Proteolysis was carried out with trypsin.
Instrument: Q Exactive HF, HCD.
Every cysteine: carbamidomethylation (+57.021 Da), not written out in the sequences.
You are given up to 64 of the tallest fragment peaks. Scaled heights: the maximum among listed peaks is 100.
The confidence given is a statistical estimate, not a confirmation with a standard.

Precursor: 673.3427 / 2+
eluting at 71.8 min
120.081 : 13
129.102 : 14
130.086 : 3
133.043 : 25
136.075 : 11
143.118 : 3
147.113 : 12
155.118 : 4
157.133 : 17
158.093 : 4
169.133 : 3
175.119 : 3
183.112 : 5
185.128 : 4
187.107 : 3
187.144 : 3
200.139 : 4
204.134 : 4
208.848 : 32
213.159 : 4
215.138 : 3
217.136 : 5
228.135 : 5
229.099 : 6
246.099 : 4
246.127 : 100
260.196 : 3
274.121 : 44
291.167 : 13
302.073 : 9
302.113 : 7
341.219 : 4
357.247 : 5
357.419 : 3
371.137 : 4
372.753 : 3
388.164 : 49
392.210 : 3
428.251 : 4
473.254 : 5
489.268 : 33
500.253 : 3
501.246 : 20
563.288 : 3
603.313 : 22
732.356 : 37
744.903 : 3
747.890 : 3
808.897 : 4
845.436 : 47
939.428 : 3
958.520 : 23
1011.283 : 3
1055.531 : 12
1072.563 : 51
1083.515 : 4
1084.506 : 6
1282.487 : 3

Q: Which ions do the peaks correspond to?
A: 129.102 y1-H2O | 130.086 y1-NH3 | 133.043 a1 | 147.113 y1 | 187.107 y2-NH3 | 200.139 internal-LN-CO | 204.134 y2 | 228.135 internal-LN | 246.127 a2 | 274.121 b2 | 291.167 y3 | 341.219 internal-LNL | 371.137 b3-NH3 | 388.164 b3 | 392.210 y4 | 473.254 a4 | 489.268 y5 | 501.246 b4 | 603.313 y6 | 732.356 y7 | 845.436 y8 | 958.520 y9 | 1055.531 b9 | 1072.563 y10

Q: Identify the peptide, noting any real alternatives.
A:
  CLNLLENPTSGK | 99%

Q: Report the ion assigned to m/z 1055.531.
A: Assignment for m/z 1055.531: b9, i.e. the first 9 residues (CLNLLENPT), charge 1+.

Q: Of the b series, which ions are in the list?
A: b2, b3, b4 and b9.